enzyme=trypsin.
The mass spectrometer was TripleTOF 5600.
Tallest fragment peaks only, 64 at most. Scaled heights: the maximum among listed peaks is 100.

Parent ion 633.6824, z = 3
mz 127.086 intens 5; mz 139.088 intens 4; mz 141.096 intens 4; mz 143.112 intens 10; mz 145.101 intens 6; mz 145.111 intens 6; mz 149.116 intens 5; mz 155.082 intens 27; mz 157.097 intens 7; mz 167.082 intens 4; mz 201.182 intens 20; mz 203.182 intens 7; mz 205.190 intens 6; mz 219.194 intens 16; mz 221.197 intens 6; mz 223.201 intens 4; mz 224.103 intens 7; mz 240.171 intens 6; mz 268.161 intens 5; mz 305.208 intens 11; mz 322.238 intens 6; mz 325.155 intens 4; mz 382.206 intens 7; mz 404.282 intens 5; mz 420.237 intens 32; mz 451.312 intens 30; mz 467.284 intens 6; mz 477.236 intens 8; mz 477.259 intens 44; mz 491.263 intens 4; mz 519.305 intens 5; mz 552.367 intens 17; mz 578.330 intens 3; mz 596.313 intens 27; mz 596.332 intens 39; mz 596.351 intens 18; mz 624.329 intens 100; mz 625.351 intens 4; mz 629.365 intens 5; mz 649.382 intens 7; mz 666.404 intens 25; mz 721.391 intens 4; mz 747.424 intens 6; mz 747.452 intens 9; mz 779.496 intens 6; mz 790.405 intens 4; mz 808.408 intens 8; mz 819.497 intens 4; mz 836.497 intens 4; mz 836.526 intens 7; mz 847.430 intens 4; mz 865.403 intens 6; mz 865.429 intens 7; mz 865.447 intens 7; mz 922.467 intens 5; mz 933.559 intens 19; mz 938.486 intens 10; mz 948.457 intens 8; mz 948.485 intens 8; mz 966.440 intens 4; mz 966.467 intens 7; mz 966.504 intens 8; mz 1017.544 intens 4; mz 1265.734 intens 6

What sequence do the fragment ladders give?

A neutral mass of 1898.025 Da follows from the precursor at m/z 633.6824 with charge 3+.

y ladder, read from the C-terminal end, beginning with water plus a proton (19.018):
y1 451.312: +432.294 = K(+304.21)
y2 552.367: +101.055 = T
y3 666.404: +114.037 = N
y4 779.496: +113.092 = L/I
y5 836.526: +57.030 = G
y6 933.559: +97.033 = P
Subtracting the last y ion from MH+: 965.47 = an unassigned stretch

In the b series, reading runs from the N-terminus and begins at a proton (1.007):
b1 420.237: +419.230 = D with the terminal +304.21
b2 477.259: +57.022 = G
b3 624.329: +147.070 = F
b4 721.391: +97.062 = P
b5 808.408: +87.017 = S
b6 865.429: +57.021 = G
b7 966.467: +101.038 = T

The matching sequence is (+304.21)-DGFPSGTPGLNTK(+304.21), which has a calculated mass of 1898.036 Da. The steps do not tell L from I, so the letters chosen there are not shown by the ladders.

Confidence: 99%
Ions assigned: 127.086 [int(PG-CO)]; 155.082 [int(PG)]; 305.208 [intact tag]; 382.206 [int(PGLN)]; 420.237 [b1]; 451.312 [y1]; 467.284 [y6++]; 477.259 [b2]; 552.367 [y2]; 596.332 [a3]; 624.329 [b3]; 629.365 [y10-H2O++]; 649.382 [y3-NH3]; 666.404 [y3]; 721.391 [b4]; 779.496 [y4]; 790.405 [b5-H2O]; 808.408 [b5]; 819.497 [y5-NH3]; 836.526 [y5]; 847.430 [b6-H2O]; 865.429 [b6]; 933.559 [y6]; 938.486 [a7]; 948.485 [b7-H2O]; 966.467 [b7]